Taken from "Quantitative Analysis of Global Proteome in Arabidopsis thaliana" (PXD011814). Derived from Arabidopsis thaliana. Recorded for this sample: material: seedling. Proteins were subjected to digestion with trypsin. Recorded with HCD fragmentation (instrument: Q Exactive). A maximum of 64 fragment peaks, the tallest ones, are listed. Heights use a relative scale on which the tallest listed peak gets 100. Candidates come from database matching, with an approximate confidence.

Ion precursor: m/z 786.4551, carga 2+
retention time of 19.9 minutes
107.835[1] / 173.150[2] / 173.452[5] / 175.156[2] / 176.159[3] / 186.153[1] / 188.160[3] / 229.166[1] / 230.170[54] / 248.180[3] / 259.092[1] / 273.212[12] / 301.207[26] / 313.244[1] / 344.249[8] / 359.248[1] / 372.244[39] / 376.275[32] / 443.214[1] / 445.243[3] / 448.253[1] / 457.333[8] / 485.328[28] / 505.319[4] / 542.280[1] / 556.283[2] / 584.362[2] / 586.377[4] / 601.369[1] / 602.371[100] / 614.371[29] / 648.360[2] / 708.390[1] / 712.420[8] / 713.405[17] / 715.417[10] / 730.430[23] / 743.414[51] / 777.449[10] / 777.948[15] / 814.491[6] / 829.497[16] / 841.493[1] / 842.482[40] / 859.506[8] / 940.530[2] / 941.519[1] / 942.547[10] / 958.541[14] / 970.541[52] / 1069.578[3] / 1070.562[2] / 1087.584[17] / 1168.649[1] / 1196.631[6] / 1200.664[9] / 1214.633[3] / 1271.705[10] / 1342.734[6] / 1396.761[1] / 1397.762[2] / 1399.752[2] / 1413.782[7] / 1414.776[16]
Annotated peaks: 602.37: y3 | 230.17: tag ion | 970.54: b7 | 743.41: b5 | 842.48: b6 | 372.24: b2 | 376.28: y1 | 614.37: b4 | 485.33: b3 | 301.21: b1 | 730.43: y4 | 713.41: y4-NH3 | 1087.58: y7 | 829.50: y5 | 777.95: precursor-NH3(2+) | 958.54: y6 | 273.21: a1 | 777.45: precursor-H2O(2+) | 942.55: a7 | 715.42: a5 | 1271.71: y9 | 1200.66: y8 | 344.25: a2 | 457.33: a3 | 712.42: y4-H2O | 814.49: a6 | 1196.63: b9 | 586.38: a4 | 505.32: y2 | 1069.58: y7-H2O | 940.53: y6-H2O | 584.36: y3-H2O | 1070.56: y7-NH3 | 259.09: int. EE | 941.52: y6-NH3 | 443.21: int. AIEE | 359.25: y1-NH3
Top candidate: [TMT6plex]-AAIEEVQPEK[TMT6plex]
How sure: 0.99
Alternatives: none
Modifications: a TMT 6/10/11-plex tag on the N-terminus and a TMT 6/10/11-plex tag on K10
Molecular formula: C64[13C]8H120N14[15N]2O22
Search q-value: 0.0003
Measured neutral mass: 1570.896 Da